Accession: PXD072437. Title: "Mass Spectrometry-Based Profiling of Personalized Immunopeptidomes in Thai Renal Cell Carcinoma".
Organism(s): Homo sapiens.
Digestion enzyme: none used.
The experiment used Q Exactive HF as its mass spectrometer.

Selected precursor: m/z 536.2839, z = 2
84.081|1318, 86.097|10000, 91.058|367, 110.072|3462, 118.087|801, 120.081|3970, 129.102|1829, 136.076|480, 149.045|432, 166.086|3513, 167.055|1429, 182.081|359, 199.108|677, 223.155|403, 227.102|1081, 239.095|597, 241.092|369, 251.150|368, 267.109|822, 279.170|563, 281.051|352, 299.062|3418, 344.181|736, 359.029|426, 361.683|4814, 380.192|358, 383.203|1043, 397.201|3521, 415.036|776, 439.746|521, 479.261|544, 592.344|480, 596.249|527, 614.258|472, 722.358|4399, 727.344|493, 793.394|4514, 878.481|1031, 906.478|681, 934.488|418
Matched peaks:
166.086  y1
279.170  y2
251.150  b2
722.358  b6
361.683  b6++
793.394  b7
397.201  b7++
906.478  b8
223.155  a2
878.481  a8
86.097  L/I immonium
110.072  H immonium
120.081  F immonium
Rank 1: HLRAEDALF, probability 98%
Mods: none
Formula: C48H74N14O14
Theoretical neutral mass: 1070.5509 Da
Backbone bonds with an ion: 4 of 8
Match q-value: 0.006
Protein match: Gamma-aminobutyric acid receptor-associated protein (GABARAP, O95166)
Order not fixed by the main ion series: H1-L2, R3-D6